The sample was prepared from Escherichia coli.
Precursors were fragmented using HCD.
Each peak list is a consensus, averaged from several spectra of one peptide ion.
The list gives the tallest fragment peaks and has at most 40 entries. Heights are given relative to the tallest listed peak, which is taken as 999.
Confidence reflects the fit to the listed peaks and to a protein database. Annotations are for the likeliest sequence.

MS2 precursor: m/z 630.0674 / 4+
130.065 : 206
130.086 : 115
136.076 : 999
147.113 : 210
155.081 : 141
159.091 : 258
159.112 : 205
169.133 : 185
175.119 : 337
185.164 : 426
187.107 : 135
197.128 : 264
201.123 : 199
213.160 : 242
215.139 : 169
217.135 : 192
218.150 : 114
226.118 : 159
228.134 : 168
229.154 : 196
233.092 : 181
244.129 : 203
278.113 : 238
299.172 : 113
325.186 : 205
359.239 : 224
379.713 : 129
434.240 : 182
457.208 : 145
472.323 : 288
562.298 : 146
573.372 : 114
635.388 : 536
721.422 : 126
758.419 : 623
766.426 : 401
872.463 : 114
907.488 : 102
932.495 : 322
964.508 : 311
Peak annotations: {"175.119": "y1+ +R", "359.239": "y3+ +IA", "472.323": "y4+ +I", "635.388": "y5+ +Y", "766.426": "y6+ +M", "213.160": "b2+ +VI", "185.164": "a2+", "136.076": "imm(Y)"}
Candidate sequences:
  VIMVDHEGN(deam)KVDGDQIMYIIAR, 90%
Theoretical neutral mass: 2516.2403 Da
Share of listed intensity explained: 36%
Protein: Phosphoglucosamine mutase (glmM, P31120)
Protein positions: 247-268
Taxon: Escherichia coli
Order taken from the database: V1-I2, M3-I16, I20-A21